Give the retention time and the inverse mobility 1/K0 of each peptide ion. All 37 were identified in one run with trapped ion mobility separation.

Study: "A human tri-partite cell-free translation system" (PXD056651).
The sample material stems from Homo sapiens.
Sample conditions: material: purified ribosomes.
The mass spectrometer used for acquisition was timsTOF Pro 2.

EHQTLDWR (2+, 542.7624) RT 28.1 min; 1/K0 = 0.866
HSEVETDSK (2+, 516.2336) RT 7.9 min; 1/K0 = 0.816
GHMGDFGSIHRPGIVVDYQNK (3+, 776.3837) RT 52.6 min; 1/K0 = 0.970
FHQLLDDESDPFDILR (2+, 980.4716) RT 95.2 min; 1/K0 = 1.152
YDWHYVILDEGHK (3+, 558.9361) RT 64.8 min; 1/K0 = 0.808
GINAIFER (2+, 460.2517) RT 57.6 min; 1/K0 = 0.798
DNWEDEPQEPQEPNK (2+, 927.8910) RT 39.2 min; 1/K0 = 1.085
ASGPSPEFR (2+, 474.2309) RT 24.8 min; 1/K0 = 0.792
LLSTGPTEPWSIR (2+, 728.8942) RT 74.0 min; 1/K0 = 0.987
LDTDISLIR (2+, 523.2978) RT 68.3 min; 1/K0 = 0.842
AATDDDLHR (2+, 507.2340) RT 10.1 min; 1/K0 = 0.813
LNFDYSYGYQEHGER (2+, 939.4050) RT 53.3 min; 1/K0 = 1.099
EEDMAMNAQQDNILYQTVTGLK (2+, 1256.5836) RT 95.2 min; 1/K0 = 1.301
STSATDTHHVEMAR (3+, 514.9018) RT 12.5 min; 1/K0 = 0.831
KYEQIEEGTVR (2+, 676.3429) RT 22.2 min; 1/K0 = 0.940
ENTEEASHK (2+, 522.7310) RT 1.3 min; 1/K0 = 0.797
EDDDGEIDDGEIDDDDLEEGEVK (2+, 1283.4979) RT 61.7 min; 1/K0 = 1.250
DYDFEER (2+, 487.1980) RT 34.2 min; 1/K0 = 0.835
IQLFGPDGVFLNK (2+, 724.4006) RT 95.8 min; 1/K0 = 0.987
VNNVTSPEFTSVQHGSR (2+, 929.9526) RT 36.8 min; 1/K0 = 1.115
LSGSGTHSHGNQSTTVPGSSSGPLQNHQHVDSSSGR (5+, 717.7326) RT 20.1 min; 1/K0 = 0.947
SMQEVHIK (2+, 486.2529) RT 19.6 min; 1/K0 = 0.818
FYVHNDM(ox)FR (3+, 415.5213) RT 36.9 min; 1/K0 = 0.749
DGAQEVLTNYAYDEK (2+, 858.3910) RT 61.1 min; 1/K0 = 1.065
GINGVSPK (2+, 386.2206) RT 16.8 min; 1/K0 = 0.736
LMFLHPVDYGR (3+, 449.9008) RT 68.0 min; 1/K0 = 0.815
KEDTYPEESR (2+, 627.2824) RT 10.7 min; 1/K0 = 0.879
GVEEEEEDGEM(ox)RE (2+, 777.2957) RT 16.3 min; 1/K0 = 0.961
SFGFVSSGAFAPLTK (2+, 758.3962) RT 90.2 min; 1/K0 = 1.024
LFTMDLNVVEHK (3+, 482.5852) RT 74.6 min; 1/K0 = 0.778
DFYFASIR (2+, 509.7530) RT 76.8 min; 1/K0 = 0.835
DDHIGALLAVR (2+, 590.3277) RT 65.8 min; 1/K0 = 0.901
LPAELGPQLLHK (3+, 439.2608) RT 64.1 min; 1/K0 = 0.761
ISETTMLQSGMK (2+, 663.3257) RT 49.6 min; 1/K0 = 0.938
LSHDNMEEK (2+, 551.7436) RT 9.3 min; 1/K0 = 0.877
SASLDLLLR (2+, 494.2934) RT 77.3 min; 1/K0 = 0.848
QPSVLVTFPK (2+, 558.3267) RT 68.9 min; 1/K0 = 0.893